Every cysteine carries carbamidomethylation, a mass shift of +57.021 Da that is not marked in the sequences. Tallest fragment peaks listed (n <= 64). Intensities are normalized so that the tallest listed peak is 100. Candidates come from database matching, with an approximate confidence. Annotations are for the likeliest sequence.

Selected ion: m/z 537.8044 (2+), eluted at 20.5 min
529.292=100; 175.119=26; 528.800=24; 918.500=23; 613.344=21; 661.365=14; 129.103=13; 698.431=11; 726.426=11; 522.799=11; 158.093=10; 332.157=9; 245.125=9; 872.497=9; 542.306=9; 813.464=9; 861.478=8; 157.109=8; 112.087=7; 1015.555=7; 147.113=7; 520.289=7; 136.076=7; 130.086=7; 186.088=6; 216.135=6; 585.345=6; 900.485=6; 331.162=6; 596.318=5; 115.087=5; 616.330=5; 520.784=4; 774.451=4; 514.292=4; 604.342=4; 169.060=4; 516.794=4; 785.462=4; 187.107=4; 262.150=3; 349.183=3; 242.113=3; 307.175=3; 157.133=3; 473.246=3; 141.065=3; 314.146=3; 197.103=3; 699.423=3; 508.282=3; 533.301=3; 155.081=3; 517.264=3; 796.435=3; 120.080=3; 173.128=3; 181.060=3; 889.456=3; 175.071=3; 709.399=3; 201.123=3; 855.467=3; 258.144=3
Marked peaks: 112.087 imm R-17; 157.109 y1-18; 158.093 y1-17; 173.128 internal-SI-28; 175.071 internal-SS; 175.119 y1; 197.103 b2-17; 201.123 internal-SI; 245.125 y2-17; 258.144 internal-GSI; 262.150 y2; 307.175 b7^2; 332.157 y3-17; 349.183 y3; 528.800 precursor-18^2; 529.292 precursor-17^2; 533.301 y5; 542.306 b6; 585.345 a7; 596.318 b7-17; 604.342 y6; 613.344 b7; 661.365 y7; 698.431 a8; 709.399 b8-17; 726.426 b8; 774.451 y8; 785.462 a9; 796.435 b9-17; 813.464 b9; 861.478 y9; 872.497 a10; 900.485 b10; 918.500 y10
Interpretation: RGSIGAALSSR
Reliability: very strong
Lower-ranked matches: n/a
Mods: none | Theoretical neutral mass: 1073.5942 Da | Neutral mass: 1073.594 Da | Stretches of unproven order: none

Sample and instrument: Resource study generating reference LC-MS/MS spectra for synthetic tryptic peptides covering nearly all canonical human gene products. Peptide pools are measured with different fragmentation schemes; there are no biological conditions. Sample details: run type: standard. Fragmentation technique: HCD. No biological sample was used; the peptides were synthesised.